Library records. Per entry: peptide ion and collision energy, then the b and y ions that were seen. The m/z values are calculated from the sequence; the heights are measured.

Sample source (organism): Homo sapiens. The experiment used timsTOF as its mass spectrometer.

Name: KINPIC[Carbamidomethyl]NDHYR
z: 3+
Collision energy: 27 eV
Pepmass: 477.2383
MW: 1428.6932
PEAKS
> 242.186; 100 <b2+>
> 977.426; 76 <y7+>
> 432.674; 73 <y6++>
> 566.366; 64 <b5+>
> 590.268; 59 <y4+>
> 704.311; 52 <y5+>
> 864.342; 47 <y6+>
> 537.743; 39 <y8++>
> 356.229; 36 <b3+>
> 594.764; 33 <y9++>
> 475.241; 31 <y3+>
> 651.306; 28 <y10++>
> 338.182; 26 <y2+>
> 1074.479; 15 <y8+>
> 453.282; 4 <b4+>

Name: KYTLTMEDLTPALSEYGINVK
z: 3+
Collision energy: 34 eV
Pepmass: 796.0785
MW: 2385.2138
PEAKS
> 595.824; 100 <y11++>
> 530.330; 75 <y5+>
> 598.797; 71 <b10++>
> 1196.587; 61 <b10+>
> 782.900; 59 <b14++>
> 693.393; 58 <y6+>
> 982.455; 46 <b8+>
> 909.468; 45 <y8+>
> 822.436; 39 <y7+>
> 1364.677; 33 <b12+>
> 1093.589; 28 <y10+>
> 682.842; 25 <b12++>
> 1095.539; 25 <b9+>
> 1190.642; 21 <y11+>

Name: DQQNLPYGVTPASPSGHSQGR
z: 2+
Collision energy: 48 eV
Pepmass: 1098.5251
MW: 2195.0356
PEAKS
> 599.278; 100 <b5+>
> 912.428; 73 <y9+>
> 1015.484; 67 <b9+>
> 1080.518; 56 <y11+>
> 1116.532; 38 <b10+>
> 696.331; 32 <b6+>
> 641.311; 13 <y6+>
> 825.396; 12 <y8+>

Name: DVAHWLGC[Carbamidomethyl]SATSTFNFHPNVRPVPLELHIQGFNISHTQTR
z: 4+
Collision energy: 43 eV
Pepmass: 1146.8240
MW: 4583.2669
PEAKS
> 580.794; 100 <y10++>
> 966.428; 100 <b17++>
> 956.491; 62 <y8+>
> 826.437; 59 <y14++>
> 423.199; 55 <b4+>
> 404.225; 53 <y3+>
> 1288.639; 52 <y11+>
> 609.278; 45 <b5+>
> 1026.446; 45 <b9+>
> 729.364; 41 <y6+>
> 1160.581; 33 <y10+>
> 722.362; 14 <b6+>

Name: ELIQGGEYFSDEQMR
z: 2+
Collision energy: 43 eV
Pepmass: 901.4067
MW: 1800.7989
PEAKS
> 1318.537; 100 <y11+>
> 434.218; 77 <y3+>
> 484.277; 73 <b4+>
> 306.159; 68 <y2+>
> 678.288; 64 <y5+>
> 912.388; 62 <y7+>
> 243.134; 52 <b2+>
> 890.425; 47 <b8+>
> 541.298; 46 <b5+>
> 563.261; 36 <y4+>
> 1075.451; 34 <y8+>
> 356.218; 32 <b3+>
> 1239.553; 31 <b11+>
> 598.320; 30 <b6+>
> 1261.515; 30 <y10+>
> 727.362; 21 <b7+>
> 1204.494; 18 <y9+>
> 1446.595; 14 <y12+>
> 765.320; 13 <y6+>

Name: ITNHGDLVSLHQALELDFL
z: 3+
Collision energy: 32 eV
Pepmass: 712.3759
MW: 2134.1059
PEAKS
> 903.973; 100 <y16++>
> 928.979; 90 <b17++>
> 814.923; 75 <b15++>
> 693.860; 71 <b13++>
> 279.170; 62 <y2+>
> 394.197; 43 <y3+>
> 376.190; 38 <b7++>
> 750.402; 27 <b14++>
> 1002.513; 15 <b18++>
> 751.373; 7 <b7+>

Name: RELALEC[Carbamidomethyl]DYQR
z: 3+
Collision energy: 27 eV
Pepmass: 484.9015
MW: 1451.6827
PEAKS
> 583.356; 100 <b5+>
> 581.268; 92 <y4+>
> 494.232; 85 <b8++>
> 712.399; 74 <b6+>
> 286.151; 72 <b2+>
> 470.272; 69 <b4+>
> 870.341; 57 <y6+>
> 399.235; 42 <b3+>
> 983.425; 33 <y7+>
> 466.241; 27 <y3+>
> 741.298; 22 <y5+>

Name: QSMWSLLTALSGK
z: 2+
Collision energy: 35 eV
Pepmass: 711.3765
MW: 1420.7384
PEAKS
> 347.138; 100 <b3+>
> 689.419; 76 <y7+>
> 291.166; 62 <y3+>
> 404.250; 50 <y4+>
> 216.098; 48 <b2+>
> 475.287; 36 <y5+>
> 802.503; 32 <y8+>
> 889.535; 31 <y9+>
> 1075.615; 21 <y10+>
> 576.335; 14 <y6+>

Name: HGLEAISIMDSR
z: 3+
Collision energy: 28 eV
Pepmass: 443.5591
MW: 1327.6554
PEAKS
> 508.251; 100 <b5+>
> 377.178; 90 <y3+>
> 508.218; 85 <y4+>
> 262.151; 79 <y2+>
> 708.334; 65 <y6+>
> 437.214; 63 <b4+>
> 821.419; 51 <y7+>
> 308.172; 46 <b3+>
> 708.367; 33 <b7+>
> 621.302; 25 <y5+>
> 621.336; 15 <b6+>